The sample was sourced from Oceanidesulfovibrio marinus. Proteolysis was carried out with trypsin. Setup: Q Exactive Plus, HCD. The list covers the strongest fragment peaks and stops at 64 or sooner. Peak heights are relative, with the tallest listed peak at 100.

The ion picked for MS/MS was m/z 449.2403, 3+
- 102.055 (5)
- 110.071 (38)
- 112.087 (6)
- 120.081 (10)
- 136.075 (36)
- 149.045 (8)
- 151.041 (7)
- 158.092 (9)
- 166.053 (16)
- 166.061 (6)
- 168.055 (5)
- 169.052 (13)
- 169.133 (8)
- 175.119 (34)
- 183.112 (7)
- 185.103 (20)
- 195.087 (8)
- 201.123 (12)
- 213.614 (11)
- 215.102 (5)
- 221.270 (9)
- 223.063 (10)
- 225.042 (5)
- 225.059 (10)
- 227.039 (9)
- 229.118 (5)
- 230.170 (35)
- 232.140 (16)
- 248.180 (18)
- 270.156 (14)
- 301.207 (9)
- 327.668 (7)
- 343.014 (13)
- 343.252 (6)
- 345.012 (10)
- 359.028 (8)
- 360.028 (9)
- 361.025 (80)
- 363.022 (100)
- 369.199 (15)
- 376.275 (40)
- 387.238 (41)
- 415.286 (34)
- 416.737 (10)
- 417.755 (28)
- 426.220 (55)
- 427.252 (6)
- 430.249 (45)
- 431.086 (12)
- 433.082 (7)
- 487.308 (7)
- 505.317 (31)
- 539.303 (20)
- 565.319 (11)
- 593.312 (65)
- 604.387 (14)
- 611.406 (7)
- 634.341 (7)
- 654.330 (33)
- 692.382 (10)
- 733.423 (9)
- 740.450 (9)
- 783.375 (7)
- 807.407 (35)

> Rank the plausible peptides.
[TMT6plex]-AEYVDLGHGR, probability 99%

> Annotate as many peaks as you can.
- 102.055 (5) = immonium E
- 110.071 (38) = immonium H
- 112.087 (6) = immonium R-NH3
- 120.081 (10) = unassigned
- 136.075 (36) = immonium Y
- 149.045 (8) = unassigned
- 151.041 (7) = unassigned
- 158.092 (9) = y1-NH3
- 166.053 (16) = unassigned
- 166.061 (6) = unassigned
- 168.055 (5) = unassigned
- 169.052 (13) = unassigned
- 169.133 (8) = unassigned
- 175.119 (34) = y1
- 183.112 (7) = unassigned
- 185.103 (20) = y3++
- 195.087 (8) = internal-GH
- 201.123 (12) = internal-DL-CO
- 213.614 (11) = y4++
- 215.102 (5) = internal-VD
- 221.270 (9) = unassigned
- 223.063 (10) = unassigned
- 225.042 (5) = unassigned
- 225.059 (10) = unassigned
- 227.039 (9) = unassigned
- 229.118 (5) = internal-DL
- 230.170 (35) = cleaved tag
- 232.140 (16) = y2
- 248.180 (18) = unassigned
- 270.156 (14) = y5++
- 301.207 (9) = b1
- 327.668 (7) = y6++
- 343.014 (13) = unassigned
- 343.252 (6) = unassigned
- 345.012 (10) = unassigned
- 359.028 (8) = unassigned
- 360.028 (9) = unassigned
- 361.025 (80) = unassigned
- 363.022 (100) = unassigned
- 369.199 (15) = y3
- 376.275 (40) = unassigned
- 387.238 (41) = unassigned
- 415.286 (34) = unassigned
- 416.737 (10) = unassigned
- 417.755 (28) = unassigned
- 426.220 (55) = y4
- 427.252 (6) = unassigned
- 430.249 (45) = b2
- 431.086 (12) = unassigned
- 433.082 (7) = unassigned
- 487.308 (7) = unassigned
- 505.317 (31) = unassigned
- 539.303 (20) = y5
- 565.319 (11) = a3
- 593.312 (65) = b3
- 604.387 (14) = unassigned
- 611.406 (7) = unassigned
- 634.341 (7) = unassigned
- 654.330 (33) = y6
- 692.382 (10) = b4
- 733.423 (9) = unassigned
- 740.450 (9) = unassigned
- 783.375 (7) = unassigned
- 807.407 (35) = b5

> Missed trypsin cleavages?
No site was missed.

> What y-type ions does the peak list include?
y1, y2, y3, y4, y5 and y6.